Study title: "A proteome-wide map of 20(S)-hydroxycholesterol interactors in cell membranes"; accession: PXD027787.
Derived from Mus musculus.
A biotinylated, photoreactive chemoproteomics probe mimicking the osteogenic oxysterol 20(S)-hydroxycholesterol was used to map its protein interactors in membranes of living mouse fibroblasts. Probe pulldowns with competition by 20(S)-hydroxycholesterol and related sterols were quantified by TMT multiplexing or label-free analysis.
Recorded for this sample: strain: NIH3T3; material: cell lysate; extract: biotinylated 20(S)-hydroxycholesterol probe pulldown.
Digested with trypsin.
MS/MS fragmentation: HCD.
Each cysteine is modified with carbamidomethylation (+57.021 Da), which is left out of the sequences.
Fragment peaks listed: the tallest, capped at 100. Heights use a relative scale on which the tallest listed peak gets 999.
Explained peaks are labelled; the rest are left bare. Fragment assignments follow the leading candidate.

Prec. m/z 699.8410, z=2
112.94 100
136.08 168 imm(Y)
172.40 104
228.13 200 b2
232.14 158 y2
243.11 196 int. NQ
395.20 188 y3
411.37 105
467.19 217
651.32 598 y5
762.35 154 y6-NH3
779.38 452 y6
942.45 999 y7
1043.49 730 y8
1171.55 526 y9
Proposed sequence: INQTYQQQYGR, 0.99
Modified residues: none
Formula: C60H91N19O20
Calculated mass: 1397.6688 Da
Mass error: -0.9 ppm
Cleavages seen: 7 of 10
Protein match: Annexin A4 (Anxa4, P97429)
Location: 124-134
Species: Mus musculus
Observed mass: 1397.667 Da